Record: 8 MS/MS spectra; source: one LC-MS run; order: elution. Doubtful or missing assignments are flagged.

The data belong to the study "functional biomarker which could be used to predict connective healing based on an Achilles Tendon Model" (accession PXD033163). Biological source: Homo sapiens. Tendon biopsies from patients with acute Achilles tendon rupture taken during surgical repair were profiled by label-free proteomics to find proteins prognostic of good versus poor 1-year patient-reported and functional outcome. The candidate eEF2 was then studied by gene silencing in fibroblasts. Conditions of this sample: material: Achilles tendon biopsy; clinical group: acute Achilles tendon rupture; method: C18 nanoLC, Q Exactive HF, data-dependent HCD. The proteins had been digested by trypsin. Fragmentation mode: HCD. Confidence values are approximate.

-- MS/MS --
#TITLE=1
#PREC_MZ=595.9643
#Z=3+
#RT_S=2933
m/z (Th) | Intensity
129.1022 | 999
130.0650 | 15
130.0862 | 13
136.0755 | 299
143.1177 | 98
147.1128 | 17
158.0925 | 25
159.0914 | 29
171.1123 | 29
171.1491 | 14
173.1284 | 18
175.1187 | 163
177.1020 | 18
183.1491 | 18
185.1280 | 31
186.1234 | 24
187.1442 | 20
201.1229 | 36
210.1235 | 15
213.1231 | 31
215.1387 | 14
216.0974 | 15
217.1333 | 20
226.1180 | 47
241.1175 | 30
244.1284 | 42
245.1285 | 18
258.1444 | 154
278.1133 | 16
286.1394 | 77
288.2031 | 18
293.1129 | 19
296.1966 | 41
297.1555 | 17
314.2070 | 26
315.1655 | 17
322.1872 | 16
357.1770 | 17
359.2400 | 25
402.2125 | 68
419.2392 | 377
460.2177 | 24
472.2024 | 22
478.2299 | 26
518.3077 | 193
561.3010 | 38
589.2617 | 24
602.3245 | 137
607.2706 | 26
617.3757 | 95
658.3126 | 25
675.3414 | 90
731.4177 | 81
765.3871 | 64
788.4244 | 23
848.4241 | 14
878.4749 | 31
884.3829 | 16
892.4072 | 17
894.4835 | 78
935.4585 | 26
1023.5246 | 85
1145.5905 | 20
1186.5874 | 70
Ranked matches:
1) [Carbamidomethyl]-VEADKYEYNVVPFR - leaning, 70%
Marked peaks: 129.1022 -> a1, 136.0755 -> imm(Y), 158.0925 -> y1-NH3, 175.1187 -> y1, 210.1235 -> y3^2, 217.1333 -> internal PF-CO, 244.1284 -> internal DK, 245.1285 -> internal PF, 258.1444 -> a2, 278.1133 -> internal YN, 286.1394 -> b2, 293.1129 -> internal YE, 296.1966 -> internal VVP, 315.1655 -> internal ADK, 322.1872 -> y2, 357.1770 -> b3, 402.2125 -> y3-NH3, 419.2392 -> y3, 472.2024 -> b4, 478.2299 -> internal ADKY, 518.3077 -> y4, 617.3757 -> y5, 731.4177 -> y6, 892.4072 -> b7, 894.4835 -> y7, 1023.5246 -> y8, 1186.5874 -> y9

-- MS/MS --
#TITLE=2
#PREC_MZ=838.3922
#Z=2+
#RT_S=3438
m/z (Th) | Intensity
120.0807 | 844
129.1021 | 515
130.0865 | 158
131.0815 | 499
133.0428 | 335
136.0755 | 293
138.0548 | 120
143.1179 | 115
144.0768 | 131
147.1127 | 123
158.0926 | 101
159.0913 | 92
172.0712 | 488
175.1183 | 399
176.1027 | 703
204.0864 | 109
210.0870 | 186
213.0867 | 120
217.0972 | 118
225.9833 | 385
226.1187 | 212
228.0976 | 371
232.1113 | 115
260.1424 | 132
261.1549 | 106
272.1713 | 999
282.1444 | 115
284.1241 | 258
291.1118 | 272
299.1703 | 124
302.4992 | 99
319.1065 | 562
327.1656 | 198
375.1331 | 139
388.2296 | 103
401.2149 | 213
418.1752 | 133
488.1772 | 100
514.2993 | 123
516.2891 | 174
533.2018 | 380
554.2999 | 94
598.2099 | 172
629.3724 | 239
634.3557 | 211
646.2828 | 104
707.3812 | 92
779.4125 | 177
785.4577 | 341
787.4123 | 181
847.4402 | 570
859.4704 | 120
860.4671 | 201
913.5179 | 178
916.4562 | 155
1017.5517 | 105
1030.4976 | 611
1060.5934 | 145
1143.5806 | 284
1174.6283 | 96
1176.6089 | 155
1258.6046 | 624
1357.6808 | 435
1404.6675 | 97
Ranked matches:
1) [Carbamidomethyl]-TC[Carbamidomethyl]VDINEC[Carbamidomethyl]LLEPR - fairly confident, 85%
Marked peaks: 131.0815 -> a1, 133.0428 -> imm(C(cam)), 158.0926 -> y1-NH3, 175.1183 -> y1, 272.1713 -> y2, 291.1118 -> a2, 319.1065 -> b2, 375.1331 -> internal C[Carbamidomethyl]VD, 401.2149 -> y3, 418.1752 -> b3, 514.2993 -> y4, 533.2018 -> b4, 646.2828 -> b5, 787.4123 -> y6, 916.4562 -> y7, 1030.4976 -> y8, 1143.5806 -> y9, 1258.6046 -> y10, 1357.6808 -> y11

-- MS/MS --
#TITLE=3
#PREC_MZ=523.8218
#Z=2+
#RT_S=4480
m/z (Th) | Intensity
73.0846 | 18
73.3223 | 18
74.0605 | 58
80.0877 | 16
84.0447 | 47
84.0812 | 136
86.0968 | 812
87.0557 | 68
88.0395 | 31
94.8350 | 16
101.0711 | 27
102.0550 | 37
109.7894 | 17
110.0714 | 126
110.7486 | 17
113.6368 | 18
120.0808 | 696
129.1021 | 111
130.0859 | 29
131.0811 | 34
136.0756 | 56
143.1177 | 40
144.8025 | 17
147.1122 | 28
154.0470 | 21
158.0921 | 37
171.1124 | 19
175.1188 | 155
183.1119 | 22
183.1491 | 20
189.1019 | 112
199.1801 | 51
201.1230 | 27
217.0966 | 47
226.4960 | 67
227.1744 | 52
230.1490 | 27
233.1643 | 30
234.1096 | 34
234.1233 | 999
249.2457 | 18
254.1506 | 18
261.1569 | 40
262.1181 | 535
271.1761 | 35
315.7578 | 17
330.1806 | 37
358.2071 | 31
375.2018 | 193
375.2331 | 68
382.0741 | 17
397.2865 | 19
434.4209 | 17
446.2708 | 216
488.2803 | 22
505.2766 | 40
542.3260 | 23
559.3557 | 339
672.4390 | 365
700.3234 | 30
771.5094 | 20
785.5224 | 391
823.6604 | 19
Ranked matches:
1) [Carbamidomethyl]-GFLLLASLR - leaning, 70%
Marked peaks: 86.0968 -> imm(L/I), 87.0557 -> a1, 120.0808 -> imm(F), 158.0921 -> y1-NH3, 175.1188 -> y1, 183.1119 -> internal SL-H2O, 199.1801 -> internal LL-CO, 201.1230 -> internal SL, 227.1744 -> internal LL, 233.1643 -> internal FL-CO, 234.1233 -> a2, 261.1569 -> internal FL, 262.1181 -> b2, 271.1761 -> y2-NH3, 358.2071 -> y3-NH3, 375.2018 -> b3, 375.2331 -> y3, 446.2708 -> y4, 488.2803 -> b4, 542.3260 -> y5-NH3, 559.3557 -> y5, 672.4390 -> y6, 785.5224 -> y7

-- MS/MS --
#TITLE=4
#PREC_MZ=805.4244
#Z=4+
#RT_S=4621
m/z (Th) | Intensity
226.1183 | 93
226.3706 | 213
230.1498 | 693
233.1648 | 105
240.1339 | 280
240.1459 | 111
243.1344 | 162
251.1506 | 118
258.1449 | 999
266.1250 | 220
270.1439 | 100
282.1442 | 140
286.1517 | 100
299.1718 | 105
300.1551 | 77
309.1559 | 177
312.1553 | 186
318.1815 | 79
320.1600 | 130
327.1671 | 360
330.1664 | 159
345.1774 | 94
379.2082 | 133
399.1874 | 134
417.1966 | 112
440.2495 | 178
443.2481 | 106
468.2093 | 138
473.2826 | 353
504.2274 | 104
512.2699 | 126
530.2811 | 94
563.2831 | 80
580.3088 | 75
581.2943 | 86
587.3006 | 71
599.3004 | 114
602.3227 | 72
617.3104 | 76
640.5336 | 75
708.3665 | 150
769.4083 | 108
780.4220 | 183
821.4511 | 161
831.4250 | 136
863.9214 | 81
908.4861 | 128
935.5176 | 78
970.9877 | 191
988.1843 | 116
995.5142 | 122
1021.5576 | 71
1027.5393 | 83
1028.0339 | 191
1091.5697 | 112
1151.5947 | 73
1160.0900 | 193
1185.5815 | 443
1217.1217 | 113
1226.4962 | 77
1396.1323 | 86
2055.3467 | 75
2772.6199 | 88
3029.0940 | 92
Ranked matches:
1) [Carbamidomethyl]-LSSLESLLHQLTLDQAARPQETQEGLQR - tentative, 40%
Marked peaks: 226.1183 -> internal PQ, 230.1498 -> a2, 240.1339 -> b2-H2O, 243.1344 -> internal LE, 251.1506 -> internal LH, 258.1449 -> b2, 266.1250 -> internal HQ, 282.1442 -> internal EGL-H2O, 286.1517 -> y2-NH3, 299.1718 -> internal GLQ, 300.1551 -> internal EGL, 312.1553 -> internal SLE-H2O, 327.1671 -> b3-H2O, 330.1664 -> internal SLE, 345.1774 -> b3, 379.2082 -> internal LHQ, 417.1966 -> internal SSLE, 440.2495 -> b4-H2O, 443.2481 -> internal LESL, 473.2826 -> y4, 587.3006 -> b5, 602.3227 -> y5, 769.4083 -> b7-H2O, 831.4250 -> y7, 863.9214 -> y15^2, 970.9877 -> y17^2, 1027.5393 -> y18^2, 1028.0339 -> y18^2 M+1, 1091.5697 -> y19^2, 1151.5947 -> y20-NH3^2, 1160.0900 -> y20^2, 1185.5815 -> y10

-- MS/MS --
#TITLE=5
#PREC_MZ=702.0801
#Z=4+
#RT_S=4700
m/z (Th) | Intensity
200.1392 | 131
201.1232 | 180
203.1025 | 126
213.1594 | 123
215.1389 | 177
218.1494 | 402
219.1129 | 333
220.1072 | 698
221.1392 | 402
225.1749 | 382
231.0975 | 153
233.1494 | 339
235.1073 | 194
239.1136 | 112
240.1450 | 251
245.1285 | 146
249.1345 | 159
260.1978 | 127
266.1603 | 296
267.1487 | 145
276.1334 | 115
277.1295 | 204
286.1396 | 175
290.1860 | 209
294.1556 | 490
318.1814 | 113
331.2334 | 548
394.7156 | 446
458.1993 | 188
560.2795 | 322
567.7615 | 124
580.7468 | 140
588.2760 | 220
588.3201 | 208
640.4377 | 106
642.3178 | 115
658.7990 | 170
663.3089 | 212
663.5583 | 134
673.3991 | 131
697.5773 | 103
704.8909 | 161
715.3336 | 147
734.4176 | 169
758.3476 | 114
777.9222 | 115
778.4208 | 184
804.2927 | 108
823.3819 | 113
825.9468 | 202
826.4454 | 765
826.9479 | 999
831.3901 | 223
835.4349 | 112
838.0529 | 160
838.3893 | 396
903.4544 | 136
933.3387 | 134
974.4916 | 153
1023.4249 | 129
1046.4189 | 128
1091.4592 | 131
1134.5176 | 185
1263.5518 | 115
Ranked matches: no confident match

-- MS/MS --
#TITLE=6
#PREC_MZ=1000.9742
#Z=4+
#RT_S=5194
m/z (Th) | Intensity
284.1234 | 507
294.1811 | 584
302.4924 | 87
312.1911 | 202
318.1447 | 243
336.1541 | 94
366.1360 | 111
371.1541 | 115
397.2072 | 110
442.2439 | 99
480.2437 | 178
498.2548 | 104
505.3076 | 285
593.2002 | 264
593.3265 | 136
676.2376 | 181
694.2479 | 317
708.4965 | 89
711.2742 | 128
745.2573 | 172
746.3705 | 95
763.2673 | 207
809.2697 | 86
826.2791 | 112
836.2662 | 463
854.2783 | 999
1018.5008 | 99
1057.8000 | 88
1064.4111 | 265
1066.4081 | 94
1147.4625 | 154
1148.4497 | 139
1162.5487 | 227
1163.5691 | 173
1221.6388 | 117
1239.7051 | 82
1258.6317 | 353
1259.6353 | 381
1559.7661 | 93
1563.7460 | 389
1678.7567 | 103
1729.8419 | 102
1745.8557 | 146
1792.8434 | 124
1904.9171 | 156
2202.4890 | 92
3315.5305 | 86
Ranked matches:
1) [Carbamidomethyl]-C[Carbamidomethyl]PDYTC[Carbamidomethyl]PITFSSPADITILLDGSASVGSHNFDTTKR - doubtful, 35%
Marked peaks: 284.1234 -> internal PAD, 294.1811 -> internal PIT-H2O, 312.1911 -> internal PIT, 318.1447 -> internal TFS-H2O, 336.1541 -> internal TFS, 371.1541 -> internal SPAD, 397.2072 -> internal PADI, 498.2548 -> internal PADIT, 505.3076 -> y4, 593.2002 -> b4, 676.2376 -> b5-H2O, 694.2479 -> b5, 826.2791 -> a6, 836.2662 -> b6-H2O, 854.2783 -> b6, 1018.5008 -> y8, 1064.4111 -> b8, 1162.5487 -> y10, 1563.7460 -> y15, 1678.7567 -> y16

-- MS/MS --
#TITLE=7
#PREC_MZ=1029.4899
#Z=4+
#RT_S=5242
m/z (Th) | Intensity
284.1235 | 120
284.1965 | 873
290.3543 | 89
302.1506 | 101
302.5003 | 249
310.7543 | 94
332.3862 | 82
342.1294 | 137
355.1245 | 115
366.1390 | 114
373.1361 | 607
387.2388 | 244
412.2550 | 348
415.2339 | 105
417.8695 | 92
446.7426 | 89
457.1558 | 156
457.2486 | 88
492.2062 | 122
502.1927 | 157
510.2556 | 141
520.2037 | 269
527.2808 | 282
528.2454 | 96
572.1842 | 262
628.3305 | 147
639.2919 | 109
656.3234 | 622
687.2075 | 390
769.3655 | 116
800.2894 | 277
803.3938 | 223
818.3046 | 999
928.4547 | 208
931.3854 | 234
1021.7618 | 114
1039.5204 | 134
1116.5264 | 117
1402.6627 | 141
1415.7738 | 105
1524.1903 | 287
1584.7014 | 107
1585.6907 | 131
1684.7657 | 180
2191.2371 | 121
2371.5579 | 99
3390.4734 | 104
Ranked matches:
1) [Carbamidomethyl]-LLQDEFPGIPSPLDAAVEC[Carbamidomethyl]HRGEC[Carbamidomethyl]QAEGVLFFQGDR - tentative, 40%
Marked peaks: 284.1965 -> b2, 302.1506 -> internal FPG, 355.1245 -> internal QDE-H2O, 373.1361 -> internal QDE, 412.2550 -> b3, 415.2339 -> internal FPGI, 510.2556 -> b4-NH3, 520.2037 -> internal QDEF, 527.2808 -> b4, 628.3305 -> a5, 639.2919 -> b5-NH3, 656.3234 -> b5, 769.3655 -> y6, 803.3938 -> b6

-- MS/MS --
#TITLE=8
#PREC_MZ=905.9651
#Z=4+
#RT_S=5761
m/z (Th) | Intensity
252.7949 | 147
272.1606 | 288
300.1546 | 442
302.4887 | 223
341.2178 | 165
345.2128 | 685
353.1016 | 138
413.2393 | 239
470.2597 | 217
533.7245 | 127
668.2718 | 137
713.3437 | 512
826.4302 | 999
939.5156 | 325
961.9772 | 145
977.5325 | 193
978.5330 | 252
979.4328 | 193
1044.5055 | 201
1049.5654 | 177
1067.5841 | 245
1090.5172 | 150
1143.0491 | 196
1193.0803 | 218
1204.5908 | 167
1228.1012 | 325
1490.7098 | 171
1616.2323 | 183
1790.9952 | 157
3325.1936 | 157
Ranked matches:
1) [Carbamidomethyl]-LEIGQDLIQVAVAQYADTVRPEFYFNTHPTK - tentative, 40%
Marked peaks: 272.1606 -> a2, 300.1546 -> b2, 341.2178 -> internal IQV, 345.2128 -> y3, 413.2393 -> b3, 470.2597 -> b4, 713.3437 -> b6, 826.4302 -> b7, 939.5156 -> b8, 961.9772 -> y16^2, 1049.5654 -> b9-H2O, 1067.5841 -> b9, 1143.0491 -> y19^2, 1228.1012 -> y21^2